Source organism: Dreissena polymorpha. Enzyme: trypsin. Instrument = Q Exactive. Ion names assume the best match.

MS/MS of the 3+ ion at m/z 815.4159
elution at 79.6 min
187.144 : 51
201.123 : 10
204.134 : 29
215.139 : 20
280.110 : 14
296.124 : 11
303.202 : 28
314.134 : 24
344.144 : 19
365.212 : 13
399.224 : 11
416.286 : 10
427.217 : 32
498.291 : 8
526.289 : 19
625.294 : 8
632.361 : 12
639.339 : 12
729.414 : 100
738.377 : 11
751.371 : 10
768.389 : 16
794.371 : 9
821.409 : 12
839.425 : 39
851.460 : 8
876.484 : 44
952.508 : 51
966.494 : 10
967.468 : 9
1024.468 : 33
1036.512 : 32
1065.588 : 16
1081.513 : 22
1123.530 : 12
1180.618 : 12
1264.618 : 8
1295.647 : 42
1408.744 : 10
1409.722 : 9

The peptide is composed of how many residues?
The peptide has 22 residues.

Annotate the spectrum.
187.144 is a2, 204.134 is y2, 215.139 is b2, 296.124 is internal-PSE-H2O, 303.202 is y3, 314.134 is internal-PSE, 344.144 is internal-LDD, 365.212 is y7^2, 399.224 is internal-EIVG, 416.286 is y4, 427.217 is internal-PSEI, 526.289 is internal-PSEIV, 632.361 is y6, 729.414 is y7, 768.389 is b7, 821.409 is b8-H2O, 839.425 is b8, 876.484 is y8, 952.508 is b9, 1036.512 is y9, 1065.588 is b10, 1180.618 is b11, 1264.618 is y11, 1295.647 is b12

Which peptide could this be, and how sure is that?
TLTSVHEAILDDLC[Carbamidomethyl]FPSEIVGK, 0.99

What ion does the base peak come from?
m/z 729.414 is assigned as y7, that is, the last 7 residues (PSEIVGK), charge 1+.

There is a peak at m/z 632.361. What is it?
m/z 632.361 is y6: the last 6 residues (SEIVGK), charge 1+.

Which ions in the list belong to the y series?
y2, y3, y4, y6, y7, y8, y9 and y11.